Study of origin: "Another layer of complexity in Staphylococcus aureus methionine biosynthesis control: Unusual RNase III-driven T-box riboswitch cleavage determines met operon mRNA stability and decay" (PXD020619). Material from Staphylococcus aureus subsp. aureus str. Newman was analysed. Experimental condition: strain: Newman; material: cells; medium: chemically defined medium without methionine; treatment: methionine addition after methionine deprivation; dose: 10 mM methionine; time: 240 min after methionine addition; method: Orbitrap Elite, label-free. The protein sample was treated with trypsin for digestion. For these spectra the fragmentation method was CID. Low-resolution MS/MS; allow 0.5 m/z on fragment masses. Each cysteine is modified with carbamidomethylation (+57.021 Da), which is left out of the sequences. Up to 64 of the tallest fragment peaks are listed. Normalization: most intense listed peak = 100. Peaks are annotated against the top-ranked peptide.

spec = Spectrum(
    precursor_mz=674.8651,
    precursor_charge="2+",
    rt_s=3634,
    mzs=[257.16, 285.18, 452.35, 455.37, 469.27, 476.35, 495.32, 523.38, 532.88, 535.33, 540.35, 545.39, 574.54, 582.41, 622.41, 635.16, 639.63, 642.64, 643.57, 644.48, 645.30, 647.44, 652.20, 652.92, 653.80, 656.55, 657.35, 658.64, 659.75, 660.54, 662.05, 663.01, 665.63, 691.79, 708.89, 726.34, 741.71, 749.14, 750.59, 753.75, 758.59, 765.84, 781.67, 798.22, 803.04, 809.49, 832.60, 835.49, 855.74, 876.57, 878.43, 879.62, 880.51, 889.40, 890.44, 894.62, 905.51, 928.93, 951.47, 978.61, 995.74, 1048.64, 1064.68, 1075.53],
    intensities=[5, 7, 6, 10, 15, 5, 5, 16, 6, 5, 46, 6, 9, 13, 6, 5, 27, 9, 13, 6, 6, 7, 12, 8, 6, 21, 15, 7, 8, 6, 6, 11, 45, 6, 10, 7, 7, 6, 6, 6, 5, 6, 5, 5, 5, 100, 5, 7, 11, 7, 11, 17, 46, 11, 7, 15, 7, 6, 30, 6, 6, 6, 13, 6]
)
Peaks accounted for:
y4: 455.37
y8: 809.49
y9 +A: 880.51
y10 +A: 951.47
y10++: 476.35
y11 +L: 1064.68
y11++: 532.88
y12++ +V: 582.41
b3 +GQV: 285.18
b5 +LA: 469.27
b6 +A: 540.35
b9 +PGS: 781.67
b10 +I: 894.62
b11 +T: 995.74
b5-NH3: 452.35
b6-NH3: 523.38
b10-H2O: 876.57
b11-NH3: 978.61
precursor-H2O++: 665.63
Proposed peptide: GQVLAAPGSITPHT
Probability correct: 99%
Calculated monoisotopic mass: 1347.7147 Da
Intensity explained: 52%
Backbone bonds with an ion: 8 of 13
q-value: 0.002
Termini: one end was not made by the enzyme
Order not fixed by the main ion series: G1-Q2, P7-S9, P12-T14